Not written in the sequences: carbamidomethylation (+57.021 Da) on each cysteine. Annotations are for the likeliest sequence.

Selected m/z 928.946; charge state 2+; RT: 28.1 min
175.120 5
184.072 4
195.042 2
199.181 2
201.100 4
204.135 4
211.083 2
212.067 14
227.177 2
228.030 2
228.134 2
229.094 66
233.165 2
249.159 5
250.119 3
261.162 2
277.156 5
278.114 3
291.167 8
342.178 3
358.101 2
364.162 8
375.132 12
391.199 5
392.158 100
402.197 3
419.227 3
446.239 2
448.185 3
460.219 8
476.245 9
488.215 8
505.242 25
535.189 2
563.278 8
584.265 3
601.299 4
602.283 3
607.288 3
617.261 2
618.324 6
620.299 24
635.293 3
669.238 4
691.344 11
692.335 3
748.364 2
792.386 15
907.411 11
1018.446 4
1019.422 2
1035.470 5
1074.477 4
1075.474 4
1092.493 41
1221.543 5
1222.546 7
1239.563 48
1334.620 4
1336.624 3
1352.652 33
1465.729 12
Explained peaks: 204.135: y2+, 291.167: y3+, 419.227: y4+, 476.245: y5+, 563.278: y6+, 620.299: y7+, 691.344: y8+, 792.386: y9+, 907.411: y10+, 1035.470: y11+, 1092.493: y12+, 1239.563: y13+, 1352.652: y14+, 1465.729: y15+, 229.094: b2+, 392.158: b3+, 505.242: b4+, 618.324: b5+, 402.197: y4-NH3+, 602.283: y7-H2O+, 1018.446: y11-NH3+, 1074.477: y12-H2O+, 1075.474: y12-NH3+, 1221.543: y13-H2O+, 1222.546: y13-NH3+, 211.083: b2-H2O+, 212.067: b2-NH3+, 375.132: b3-NH3+, 488.215: b4-NH3+, 601.299: b5-NH3+, 748.364: b6-NH3+, 201.100: a2+, 364.162: a3+, 199.181: internal II-CO, 227.177: internal II, 233.165: internal IF-CO, 249.159: internal YI-CO, 250.119: internal NY-CO, 261.162: internal IF, 277.156: internal YI, 278.114: internal NY, 391.199: internal NYI, 446.239: internal IFGQ, 448.185: internal FGQD
Peptide call: NNYIIFGQDTAGSGQSGK
ID confidence: 99%
Other possibilities: n/a
Modified residues: none | Monoisotopic mass: 1855.8701 Da | Intensity explained: 91% | Observed mass: 1855.877 Da | Order not shown by the fragments: G17-K18

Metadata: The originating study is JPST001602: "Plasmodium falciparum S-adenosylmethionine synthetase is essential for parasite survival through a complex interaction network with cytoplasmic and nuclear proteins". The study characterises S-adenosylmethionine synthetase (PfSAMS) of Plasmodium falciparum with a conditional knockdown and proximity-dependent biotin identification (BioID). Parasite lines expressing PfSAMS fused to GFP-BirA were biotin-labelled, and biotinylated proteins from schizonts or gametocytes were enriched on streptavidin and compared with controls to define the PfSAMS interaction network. Conditions of this sample: organism: Plasmodium falciparum; strain: NF54; extract: streptavidin pull-down of biotinylated proteins; method: nanoLC-MS/MS Orbitrap Exploris 480 DDA positive mode. Peptides were generated by digestion with trypsin. MS/MS fragmentation: HCD.